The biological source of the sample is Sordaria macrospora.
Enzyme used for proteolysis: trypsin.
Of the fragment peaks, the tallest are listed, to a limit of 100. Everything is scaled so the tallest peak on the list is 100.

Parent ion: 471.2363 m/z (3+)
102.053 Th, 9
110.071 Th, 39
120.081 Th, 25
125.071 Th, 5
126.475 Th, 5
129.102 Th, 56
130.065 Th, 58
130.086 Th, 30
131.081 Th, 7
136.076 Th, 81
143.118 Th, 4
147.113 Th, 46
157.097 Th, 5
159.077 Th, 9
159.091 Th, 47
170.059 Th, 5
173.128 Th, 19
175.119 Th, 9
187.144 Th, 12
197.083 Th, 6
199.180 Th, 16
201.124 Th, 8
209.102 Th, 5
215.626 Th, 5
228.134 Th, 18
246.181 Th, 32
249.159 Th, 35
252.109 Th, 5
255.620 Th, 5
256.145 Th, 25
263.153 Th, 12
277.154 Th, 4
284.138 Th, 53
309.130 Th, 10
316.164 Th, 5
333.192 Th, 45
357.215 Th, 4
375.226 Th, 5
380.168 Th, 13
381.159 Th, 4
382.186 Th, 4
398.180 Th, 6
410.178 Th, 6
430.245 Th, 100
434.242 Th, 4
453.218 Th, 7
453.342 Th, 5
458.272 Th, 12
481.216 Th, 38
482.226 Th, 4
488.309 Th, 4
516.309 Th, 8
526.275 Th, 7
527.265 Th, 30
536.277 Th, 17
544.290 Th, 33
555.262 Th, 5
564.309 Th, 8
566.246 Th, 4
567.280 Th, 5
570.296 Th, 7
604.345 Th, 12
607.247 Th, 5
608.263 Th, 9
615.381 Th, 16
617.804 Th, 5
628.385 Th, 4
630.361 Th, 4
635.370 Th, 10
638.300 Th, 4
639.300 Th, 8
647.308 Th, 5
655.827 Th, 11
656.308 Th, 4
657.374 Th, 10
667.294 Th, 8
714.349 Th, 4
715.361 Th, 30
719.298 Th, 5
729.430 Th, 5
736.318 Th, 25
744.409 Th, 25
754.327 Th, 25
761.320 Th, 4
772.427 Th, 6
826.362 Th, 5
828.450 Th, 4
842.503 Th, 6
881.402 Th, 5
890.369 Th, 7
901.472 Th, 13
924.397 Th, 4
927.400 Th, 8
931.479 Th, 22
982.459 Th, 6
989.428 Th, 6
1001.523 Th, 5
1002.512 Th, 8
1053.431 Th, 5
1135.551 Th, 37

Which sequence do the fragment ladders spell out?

The precursor appears at m/z 471.2363 with charge 3+; its neutral mass is 1410.687 Da.

y series, C-terminal end first, starting from the mass of water plus a proton (19.018):
y1 147.113: +128.095 = K
y2 246.181: +99.068 = V
y3 375.226: +129.045 = E
y4 488.309: +113.083 = L/I
y5 635.370: +147.061 = F
y6 772.427: +137.057 = H
y7 901.472: +129.045 = E
y9 1135.551: +234.079 = a mass that would fit M(+15.99) + S
Delta (MH+ - last y): 276.14 = a mass that would fit L/I + Y

From the N-terminus, the b series, with one proton (1.007) as its origin:
b2 277.154: +276.147 = a mass that would fit L/I + Y
b? 924.397: +647.243 = a gap of unknown composition

The steps fix {276.147}{234.079}EHFLEVK, where a mass stands for residues that they leave open. Mass does not tell L from I, so L stands for either.

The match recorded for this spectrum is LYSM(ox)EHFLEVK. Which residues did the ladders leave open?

276.147 Da is LY, whose residues add up to 276.147.
234.079 Da is SM(ox), whose residues add up to 234.067.
The peptide's calculated mass is 1410.685 Da.

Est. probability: 98%
Assignments: y1 +K 147.113; y2 +V 246.181; y3 +E 375.226; y4 +L 488.309; y5 +F 635.370; y6 +H 772.427; y7 +E 901.472; y9 +SM(ox) 1135.551; b2 +LY 277.154; b7 924.397; y1-H2O 129.102; y1-NH3 130.086; y3-H2O 357.215; b6-H2O++ 380.168; a2 249.159; int. EHFL 527.265; imm H 110.071; imm F 120.081; imm Y 136.076
Likely also present: TGNHAWSLNPWK, charge 3, m/z 470.90; its peaks: b2 159.077; y2 333.192; b4 410.178; y3 430.245; b5 481.216; y4 544.290; y5 657.374; b6 667.294; y6 744.409; b7 754.327; y8 1001.523